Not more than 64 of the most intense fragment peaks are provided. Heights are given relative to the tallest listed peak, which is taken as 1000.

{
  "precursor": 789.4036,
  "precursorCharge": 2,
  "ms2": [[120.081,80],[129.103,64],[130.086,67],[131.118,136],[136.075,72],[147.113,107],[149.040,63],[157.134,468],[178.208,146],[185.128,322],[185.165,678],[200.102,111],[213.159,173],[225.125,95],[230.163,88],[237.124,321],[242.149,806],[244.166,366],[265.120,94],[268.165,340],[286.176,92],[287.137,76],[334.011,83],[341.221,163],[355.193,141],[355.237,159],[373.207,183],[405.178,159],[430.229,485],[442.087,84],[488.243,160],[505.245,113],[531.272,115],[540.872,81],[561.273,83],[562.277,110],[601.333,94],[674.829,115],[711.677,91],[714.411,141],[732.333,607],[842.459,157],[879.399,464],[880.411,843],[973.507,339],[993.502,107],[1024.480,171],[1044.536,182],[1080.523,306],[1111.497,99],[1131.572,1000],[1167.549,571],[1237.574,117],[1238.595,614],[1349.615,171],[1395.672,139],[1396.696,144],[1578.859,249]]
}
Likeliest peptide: VIQASSIFGNMGPEK 99%
Modifications: none; Precursor error: +0.5 ppm; Bond coverage: 8 of 14; Protein: AT-rich interactive domain-containing protein 5B-like (LOC113506269, A0A7E5WXM3); Protein's organism: Trichoplusia ni; Order taken from the database: V1-I2, A4-I7, G9-N10, P13-E14
Explained peaks:
120.081  Imm-F
129.103  y1-H2O
130.086  y1-NH3
147.113  y1
185.165  a2
213.159  b2
341.221  b3
355.193  y3-H2O
373.207  y3
430.229  y4
561.273  y5
732.333  y7
879.399  y8
1237.574  y12

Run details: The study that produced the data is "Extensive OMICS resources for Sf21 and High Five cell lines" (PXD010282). Organisms in this study: Spodoptera frugiperda and Trichoplusia ni. Experimental condition: strain: High Five; material: cells; extract: tryptic peptides, high pH reversed-phase prefractionated; method: MaxQuant Andromeda peak list, HCD FTMS. Proteolysis: trypsin. Processing: isotope clusters collapsed and converted to charge 1; other peaks left as measured.